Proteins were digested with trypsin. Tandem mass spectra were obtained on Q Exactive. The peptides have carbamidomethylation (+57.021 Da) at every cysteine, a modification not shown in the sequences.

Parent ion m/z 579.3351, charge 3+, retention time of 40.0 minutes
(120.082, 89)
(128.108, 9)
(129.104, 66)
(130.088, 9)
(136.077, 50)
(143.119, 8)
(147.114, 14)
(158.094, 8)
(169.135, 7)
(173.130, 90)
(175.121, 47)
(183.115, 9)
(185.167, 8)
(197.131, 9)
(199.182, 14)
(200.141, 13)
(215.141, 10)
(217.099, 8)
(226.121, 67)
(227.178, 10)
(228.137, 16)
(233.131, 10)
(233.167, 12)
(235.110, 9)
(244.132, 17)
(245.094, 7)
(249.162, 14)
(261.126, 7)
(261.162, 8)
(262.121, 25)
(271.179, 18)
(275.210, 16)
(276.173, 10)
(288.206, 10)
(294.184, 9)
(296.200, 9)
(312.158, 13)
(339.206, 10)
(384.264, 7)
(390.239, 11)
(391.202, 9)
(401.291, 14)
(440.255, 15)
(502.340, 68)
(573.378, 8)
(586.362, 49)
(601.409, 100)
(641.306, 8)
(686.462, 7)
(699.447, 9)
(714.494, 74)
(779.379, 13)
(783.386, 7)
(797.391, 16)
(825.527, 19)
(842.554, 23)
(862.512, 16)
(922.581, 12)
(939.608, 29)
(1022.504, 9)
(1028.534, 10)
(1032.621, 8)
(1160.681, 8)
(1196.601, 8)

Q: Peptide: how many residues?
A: Residue count: 15.

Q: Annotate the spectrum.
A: {"y1 +R": 175.121, "y2 +L": 288.206, "y3 +L": 401.291, "y4 +T": 502.340, "y5 +V": 601.409, "y6 +I": 714.494, "y7 +Q": 842.554, "y8 +P": 939.608, "b2 +FK": 276.173, "b3 +D": 391.202, "b7": 797.391, "b9 +PQ": 1022.504, "y1-NH3": 158.094, "y2-NH3": 271.179, "y3-NH3": 384.264, "y7-NH3": 825.527, "y8-NH3": 922.581, "b4-NH3²⁺": 261.126, "b7-H2O": 779.379, "int TL-H2O": 197.131, "int LL-CO": 199.182, "int TL": 215.141, "int PQ": 226.121, "int LL": 227.178, "int KD": 244.132, "int PQI": 339.206, "int TPQI": 440.255, "imm F": 120.082}

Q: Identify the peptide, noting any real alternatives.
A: FKDFTGTPQIVTLLR
Confidence in the match: 0.90

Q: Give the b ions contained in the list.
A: b2, b3, b7 and b9.

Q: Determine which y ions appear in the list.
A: y1, y2, y3, y4, y5, y6, y7 and y8.

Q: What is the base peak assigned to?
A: For m/z 601.409, the assignment is y5: the last 5 residues (VTLLR), charge 1+.